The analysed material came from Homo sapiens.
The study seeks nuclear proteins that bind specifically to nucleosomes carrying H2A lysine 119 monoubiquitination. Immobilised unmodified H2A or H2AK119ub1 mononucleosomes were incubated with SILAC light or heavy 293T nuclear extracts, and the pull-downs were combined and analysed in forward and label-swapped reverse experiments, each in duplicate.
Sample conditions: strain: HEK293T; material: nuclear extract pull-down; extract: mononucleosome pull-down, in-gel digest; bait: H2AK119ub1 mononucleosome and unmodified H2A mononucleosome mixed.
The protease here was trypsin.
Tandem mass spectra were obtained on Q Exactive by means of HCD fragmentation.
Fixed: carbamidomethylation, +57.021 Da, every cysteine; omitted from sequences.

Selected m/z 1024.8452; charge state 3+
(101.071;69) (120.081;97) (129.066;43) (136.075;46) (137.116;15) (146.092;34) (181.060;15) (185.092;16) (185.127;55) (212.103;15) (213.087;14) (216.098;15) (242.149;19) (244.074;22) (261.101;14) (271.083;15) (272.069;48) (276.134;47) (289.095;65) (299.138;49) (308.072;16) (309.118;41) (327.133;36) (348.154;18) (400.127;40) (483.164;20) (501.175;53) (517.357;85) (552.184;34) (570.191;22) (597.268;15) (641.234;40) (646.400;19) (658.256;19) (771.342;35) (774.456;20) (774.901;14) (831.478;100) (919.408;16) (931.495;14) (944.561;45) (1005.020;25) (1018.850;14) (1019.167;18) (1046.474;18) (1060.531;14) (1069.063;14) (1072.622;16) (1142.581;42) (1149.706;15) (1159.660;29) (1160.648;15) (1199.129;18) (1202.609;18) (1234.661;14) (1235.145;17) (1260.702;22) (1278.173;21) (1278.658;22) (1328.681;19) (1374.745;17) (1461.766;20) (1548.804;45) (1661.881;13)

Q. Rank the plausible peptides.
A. QCQTSALFQFAEISSNTSQLGGAEPVK[+8.0142]R[+10.0083]
Estimated probability: 0.99
Could also be: none in contention

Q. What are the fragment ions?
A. {"a1+": 101.071, "imm F": 120.081, "GA internal": 129.066, "y1+": 185.127, "NT internal": 216.098, "QL internal": 242.149, "a2+": 261.101, "b2-H2O+": 271.083, "b2-NH3+": 272.069, "FQ internal": 276.134, "b2+": 289.095, "FAE internal": 348.154, "b3-NH3+": 400.127, "b4-NH3+": 501.175, "y4+": 517.357, "y5+": 646.400, "b6-H2O+": 658.256, "b7-H2O+": 771.342, "y7+": 774.456, "y15++": 774.901, "y8+": 831.478, "b8-NH3+": 919.408, "y18++": 931.495, "y9+": 944.561, "y19++": 1005.020, "p-H2O+++": 1018.850, "p-NH3+++": 1019.167, "b9-H2O+": 1046.474, "y20-NH3++": 1060.531, "y20++": 1069.063, "y10+": 1072.622, "y21++": 1142.581, "y11+": 1159.660, "y22++": 1199.129, "y23++": 1234.661, "y12+": 1260.702, "y24++": 1278.173, "y25++": 1328.681, "y13+": 1374.745, "y14+": 1461.766, "y15+": 1548.804, "y16+": 1661.881}

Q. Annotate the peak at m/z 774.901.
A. At m/z 774.901 the ion is y15++, which denotes the last 15 residues (SSNTSQLGGAEPVKR), charge 2+.

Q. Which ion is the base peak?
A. That peak, m/z 831.478, is y8+: the last 8 residues (GGAEPVKR), charge 1+.